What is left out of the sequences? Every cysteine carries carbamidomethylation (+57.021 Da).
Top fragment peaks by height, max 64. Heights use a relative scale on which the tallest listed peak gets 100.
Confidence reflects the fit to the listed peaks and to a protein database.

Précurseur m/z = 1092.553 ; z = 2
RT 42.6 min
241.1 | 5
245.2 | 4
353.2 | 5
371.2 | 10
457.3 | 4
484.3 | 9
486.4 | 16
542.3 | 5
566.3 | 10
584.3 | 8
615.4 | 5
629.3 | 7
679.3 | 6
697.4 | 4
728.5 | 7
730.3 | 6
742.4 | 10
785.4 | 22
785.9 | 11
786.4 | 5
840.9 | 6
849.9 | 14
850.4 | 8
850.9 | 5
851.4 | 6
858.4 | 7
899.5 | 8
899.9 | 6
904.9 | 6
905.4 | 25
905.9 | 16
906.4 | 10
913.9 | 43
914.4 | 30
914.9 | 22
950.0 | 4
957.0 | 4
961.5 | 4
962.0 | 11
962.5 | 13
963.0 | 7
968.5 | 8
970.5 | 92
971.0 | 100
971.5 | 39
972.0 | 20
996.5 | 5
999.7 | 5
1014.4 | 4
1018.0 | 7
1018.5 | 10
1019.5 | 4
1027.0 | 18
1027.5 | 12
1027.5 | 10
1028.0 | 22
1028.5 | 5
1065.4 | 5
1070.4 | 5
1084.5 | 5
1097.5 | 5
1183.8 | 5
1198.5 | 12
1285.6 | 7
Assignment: [Gln->pyro-Glu]-QIEETIDRETSGNLEQLLL, 99%
Modified residues: cyclisation to pyroglutamate on the N-terminus
Calculated monoisotopic mass: 2183.0958 Da
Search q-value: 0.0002
From protein: Annexin A5 (ANXA5, P08758)
Residues: 220-238
Organism: Homo sapiens
Order not shown by the fragments: Q1-T5, D7-E9, G12-N13
What each peak is: 245.2 is y2 | 486.4 is y4 | 615.4 is y5 | 728.5 is y6 | 899.5 is y8 | 584.3 is b5 | 697.4 is b6 | 1097.5 is b9 | 1198.5 is b10 | 1285.6 is b11 | 785.4 is b14++ | 849.9 is b15++ | 913.9 is b16++ | 970.5 is b17++ | 1027.0 is b18++ | 1028.0 is y18-H2O++ | 566.3 is b5-H2O | 679.3 is b6-H2O

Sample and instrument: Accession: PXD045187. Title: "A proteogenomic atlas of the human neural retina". Sample: Homo sapiens. Experimental condition: material: neural retina; clinical group: healthy (no visual impairment). The peptides result from digestion with chymotrypsin. Instrument = timsTOF Pro 2. Fragment masses are of low resolution, good to about 0.5 m/z.